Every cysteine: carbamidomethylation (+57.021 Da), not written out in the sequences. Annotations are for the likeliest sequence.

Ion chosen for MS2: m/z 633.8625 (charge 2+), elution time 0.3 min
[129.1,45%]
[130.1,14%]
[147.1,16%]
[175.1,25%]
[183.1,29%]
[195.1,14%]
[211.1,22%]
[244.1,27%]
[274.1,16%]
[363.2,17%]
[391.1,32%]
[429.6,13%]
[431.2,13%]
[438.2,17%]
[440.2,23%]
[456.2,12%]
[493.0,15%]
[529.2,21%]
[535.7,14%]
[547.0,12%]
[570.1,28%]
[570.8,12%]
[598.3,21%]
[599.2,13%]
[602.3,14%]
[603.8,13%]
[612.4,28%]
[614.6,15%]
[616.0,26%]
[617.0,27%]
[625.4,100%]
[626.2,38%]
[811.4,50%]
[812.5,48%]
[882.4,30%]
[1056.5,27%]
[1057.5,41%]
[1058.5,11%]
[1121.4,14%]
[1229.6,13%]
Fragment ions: 175.1: y1 | 431.2: y3 | 811.4: y7 | 1056.5: y10 | 211.1: b2 | 456.2: b5 | 547.0: b11 2+ | 438.2: b5-H2O | 183.1: a2 | 529.2: y4-NH3 or y10 2+
Suggested sequence: PLSGTPAPN[Deamidated]KKR, 50%
Neutral mass: 1265.710 Da

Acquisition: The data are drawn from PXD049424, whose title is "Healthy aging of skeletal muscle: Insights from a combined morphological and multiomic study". Species sampled: Homo sapiens. Conditions of this sample: material: skeletal muscle biopsy; clinical group: healthy (no neuromuscular disorder); extract: whole tissue protein lysate, tryptic digest. The protein sample was treated with trypsin for digestion. Fragment spectra were generated by HCD and measured on Orbitrap Fusion Lumos. Fragments were measured at unit resolution, so match them within 0.5 m/z.